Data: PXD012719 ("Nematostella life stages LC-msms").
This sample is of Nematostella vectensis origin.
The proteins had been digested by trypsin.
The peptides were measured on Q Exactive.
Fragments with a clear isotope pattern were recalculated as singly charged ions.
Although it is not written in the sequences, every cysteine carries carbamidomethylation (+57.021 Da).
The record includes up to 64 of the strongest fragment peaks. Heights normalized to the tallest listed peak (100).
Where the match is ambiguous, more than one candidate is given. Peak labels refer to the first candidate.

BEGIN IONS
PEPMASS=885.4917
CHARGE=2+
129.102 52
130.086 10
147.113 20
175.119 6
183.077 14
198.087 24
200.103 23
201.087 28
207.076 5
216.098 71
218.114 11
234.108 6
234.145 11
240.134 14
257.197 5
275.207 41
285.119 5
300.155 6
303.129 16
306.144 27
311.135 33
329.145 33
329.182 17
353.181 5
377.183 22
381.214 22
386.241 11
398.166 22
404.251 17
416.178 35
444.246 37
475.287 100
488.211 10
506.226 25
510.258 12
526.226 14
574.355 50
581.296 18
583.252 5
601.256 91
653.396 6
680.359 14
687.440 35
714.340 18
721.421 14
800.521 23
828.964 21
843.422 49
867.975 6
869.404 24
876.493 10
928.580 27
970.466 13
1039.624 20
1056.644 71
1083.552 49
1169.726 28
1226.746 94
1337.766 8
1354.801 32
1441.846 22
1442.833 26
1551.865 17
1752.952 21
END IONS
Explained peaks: 129.102 y1-H2O; 130.086 y1-NH3; 147.113 y1; 183.077 b2-H2O; 198.087 int. SQ-H2O; 201.087 b2; 216.098 int. SQ; 257.197 y2-H2O; 275.207 y2; 285.119 int. SQS-H2O; 300.155 int. VAE; 303.129 int. SQS; 311.135 b3-H2O; 329.145 b3; 329.182 int. AEK; 386.241 y3-H2O; 398.166 b4-H2O; 404.251 y3; 416.178 b4; 475.287 y4; 526.226 b5-H2O; 574.355 y5; 583.252 b6-H2O; 601.256 b6; 687.440 y6; 714.340 b7; 721.421 y13^2+; 800.521 y7; 828.964 y15^2+; 876.493 prec-H2O^2+; 928.580 y8; 970.466 b9; 1039.624 y9-NH3; 1056.644 y9; 1083.552 b10; 1169.726 y10; 1226.746 y11; 1337.766 y12-NH3; 1354.801 y12; 1441.846 y13
Proposed sequence: (+42.01)-ASQSQGIQQLLVAEKK 99%
Modifications: acetylation on the N-terminus
Chemical formula: C76H132N22O26
Matched intensity: 74%
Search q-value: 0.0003
Source protein: V-type proton ATPase subunit G (NEMVEDRAFT_v1g191954, A7SP62)
Location: 2-17
Species: Nematostella vectensis
Neutral mass: 1768.969 Da
Residues the ladder does not order: none